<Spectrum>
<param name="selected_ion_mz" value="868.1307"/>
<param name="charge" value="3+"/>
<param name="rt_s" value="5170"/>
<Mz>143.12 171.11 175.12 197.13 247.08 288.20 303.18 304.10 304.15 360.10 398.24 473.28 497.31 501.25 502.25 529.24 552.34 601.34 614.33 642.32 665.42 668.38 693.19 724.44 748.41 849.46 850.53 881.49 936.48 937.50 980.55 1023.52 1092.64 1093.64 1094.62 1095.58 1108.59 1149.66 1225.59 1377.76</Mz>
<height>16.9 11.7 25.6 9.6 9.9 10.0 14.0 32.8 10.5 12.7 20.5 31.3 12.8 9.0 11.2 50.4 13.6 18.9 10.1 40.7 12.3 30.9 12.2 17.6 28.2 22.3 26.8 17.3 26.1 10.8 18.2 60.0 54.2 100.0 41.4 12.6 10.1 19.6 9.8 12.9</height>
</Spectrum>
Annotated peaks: y1 175.12, y2 303.18, y4 473.28, y5 601.34, y6 748.41, y7 849.46, y8 936.48, y9 1023.52, y11 1225.59, b2 171.11, b5 398.24, b6 497.31, b8 724.44, b13 1149.66, b15 1377.76, a2 143.12
Likeliest peptide: GLVGAVARPTGGIIDMASSTFQGIQR
Match confidence: 99%
Other contenders: -
Elemental formula: C112H188N34O35S
Precursor mass error: +0.2 ppm
Matched intensity: 38%
Cleavages seen: 14 of 25
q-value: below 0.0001
Species: Bos taurus
Order not shown by the fragments: G1-L2, V3-A5, A7-R8, P9-I13, I14-D15, M16-A17, G23-I24

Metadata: The sample was taken from Bos taurus. Conditions of this sample: material: anterior pituitary; treatment: high plane of nutrition; time: 21 weeks of age. The digest was prepared with trypsin. The peptide ions were fragmented by HCD; the mass spectrometer was Q Exactive HF.